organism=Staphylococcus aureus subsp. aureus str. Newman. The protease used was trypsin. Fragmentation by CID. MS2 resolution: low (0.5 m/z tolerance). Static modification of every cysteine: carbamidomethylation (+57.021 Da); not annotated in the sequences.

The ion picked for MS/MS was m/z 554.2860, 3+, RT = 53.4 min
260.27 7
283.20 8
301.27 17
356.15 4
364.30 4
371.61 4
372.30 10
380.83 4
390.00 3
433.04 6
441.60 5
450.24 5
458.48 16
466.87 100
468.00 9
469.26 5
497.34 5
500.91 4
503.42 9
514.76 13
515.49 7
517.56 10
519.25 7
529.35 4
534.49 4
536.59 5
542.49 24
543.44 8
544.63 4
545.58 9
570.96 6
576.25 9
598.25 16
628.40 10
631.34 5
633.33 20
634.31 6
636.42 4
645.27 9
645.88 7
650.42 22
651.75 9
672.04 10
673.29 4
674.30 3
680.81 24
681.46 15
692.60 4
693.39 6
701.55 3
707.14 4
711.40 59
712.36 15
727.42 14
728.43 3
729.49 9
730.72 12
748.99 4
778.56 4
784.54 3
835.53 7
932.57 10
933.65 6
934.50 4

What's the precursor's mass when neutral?
1659.836 Da, obtained as 3 × (m/z − 1.00728).

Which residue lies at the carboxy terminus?
K (lysine).

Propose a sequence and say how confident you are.
ETQKELPGQFQDLK
Conf.: 90%
Alternative assignments: none

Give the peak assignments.
260.27 y2; 466.87 y8²⁺; 503.42 y4; 598.25 b5-H2O; 633.33 y5-NH3; 634.31 y5-NH3 13C; 650.42 y5; 651.75 y11²⁺; 711.40 b6-H2O; 712.36 b6-H2O 13C; 729.49 b6; 778.56 y6; 835.53 y7; 932.57 y8; 933.65 y8 13C

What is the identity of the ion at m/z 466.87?
The ion y8²⁺ gives the peak at m/z 466.87; it corresponds to the last 8 residues (PGQFQDLK), charge 2+.

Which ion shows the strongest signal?
The signal at m/z 466.87 corresponds to y8²⁺, namely the last 8 residues (PGQFQDLK), charge 2+.